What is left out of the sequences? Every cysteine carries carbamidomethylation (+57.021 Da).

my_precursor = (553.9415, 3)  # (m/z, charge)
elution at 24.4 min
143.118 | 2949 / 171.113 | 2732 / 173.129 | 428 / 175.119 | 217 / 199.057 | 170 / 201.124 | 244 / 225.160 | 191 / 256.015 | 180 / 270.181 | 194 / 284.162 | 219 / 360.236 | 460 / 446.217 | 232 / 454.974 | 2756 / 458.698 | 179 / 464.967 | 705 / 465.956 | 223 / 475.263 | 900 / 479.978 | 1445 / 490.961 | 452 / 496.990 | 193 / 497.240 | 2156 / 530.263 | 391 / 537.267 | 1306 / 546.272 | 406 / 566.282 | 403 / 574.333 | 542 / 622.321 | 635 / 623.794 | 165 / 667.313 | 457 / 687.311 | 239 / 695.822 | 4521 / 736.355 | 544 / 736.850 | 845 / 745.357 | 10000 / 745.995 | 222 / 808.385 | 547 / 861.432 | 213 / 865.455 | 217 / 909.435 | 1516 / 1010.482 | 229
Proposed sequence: AVVGSDHEYQVN[Deamidated]GKR, probability 0.99
Modified residues: deamidation on N12
Chemical formula: C70H110N22O25
Monoisotopic mass: 1658.8012 Da
Bonds covered: 11 of 14
Species: Homo sapiens
Precursor neutral mass: 1658.803 Da
Stretches of unproven order: H7-E8, Y9-Q10, G13-K14
Interpreted peaks: [(175.119, "y(1)"), (360.236, "y(3)"), (475.263, "y(4)"), (574.333, "y(5)"), (865.455, "y(7)"), (566.282, "y(9)^2"), (623.794, "y(10)^2"), (667.313, "y(11)^2"), (695.822, "y(12)^2"), (745.357, "y(13)^2"), (497.240, "y(13)^3"), (530.263, "y(14)^3"), (171.113, "b(2)"), (270.181, "b(3)"), (687.311, "y(12)-17^2"), (736.355, "y(13)-18^2"), (736.850, "y(13)-17^2"), (143.118, "a(2)")]

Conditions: Species: Homo sapiens. The data were collected using HCD fragmentation.